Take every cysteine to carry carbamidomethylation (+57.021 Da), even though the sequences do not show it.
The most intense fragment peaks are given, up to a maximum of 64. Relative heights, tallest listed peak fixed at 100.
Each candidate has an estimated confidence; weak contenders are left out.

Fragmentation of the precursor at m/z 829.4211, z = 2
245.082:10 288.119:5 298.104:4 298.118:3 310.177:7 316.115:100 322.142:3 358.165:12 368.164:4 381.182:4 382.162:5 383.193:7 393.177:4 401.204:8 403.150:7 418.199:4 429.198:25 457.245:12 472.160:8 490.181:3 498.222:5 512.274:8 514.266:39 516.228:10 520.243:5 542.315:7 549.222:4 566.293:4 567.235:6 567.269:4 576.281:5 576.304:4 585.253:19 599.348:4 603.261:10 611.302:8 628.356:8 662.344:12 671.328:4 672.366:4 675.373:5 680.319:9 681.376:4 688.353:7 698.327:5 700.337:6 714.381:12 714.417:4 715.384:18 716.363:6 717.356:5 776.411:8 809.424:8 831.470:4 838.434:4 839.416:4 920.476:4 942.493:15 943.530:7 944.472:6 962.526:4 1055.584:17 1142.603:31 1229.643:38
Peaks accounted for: 310.177 [y2] | 457.245 [y3] | 514.266 [y4] | 714.381 [y6] | 942.493 [y8] | 1055.584 [y9] | 1142.603 [y10] | 1229.643 [y11] | 316.115 [b3] | 429.198 [b4] | 516.228 [b5] | 603.261 [b6] | 944.472 [b9] | 298.104 [b3-H2O] | 498.222 [b5-H2O] | 585.253 [b6-H2O] | 698.327 [b7-H2O] | 288.119 [a3] | 401.204 [a4]
Candidate: ADEISSLLDSLGFYK
Estimated probability: 99%
Competing matches: none
Modifications: none
Molecular formula: C75H116N16O26
Share of listed intensity explained: 58%
Backbone bonds with an ion: 9 of 14
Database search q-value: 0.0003

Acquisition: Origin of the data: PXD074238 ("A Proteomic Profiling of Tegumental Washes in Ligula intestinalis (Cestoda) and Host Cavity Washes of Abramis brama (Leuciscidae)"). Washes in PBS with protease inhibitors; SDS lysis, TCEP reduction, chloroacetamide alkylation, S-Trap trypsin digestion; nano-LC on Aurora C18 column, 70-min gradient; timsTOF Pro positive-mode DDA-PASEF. Sample conditions: extract: PBS wash with protease inhibitors. The enzyme used for digestion was trypsin. Instrument: timsTOF Pro.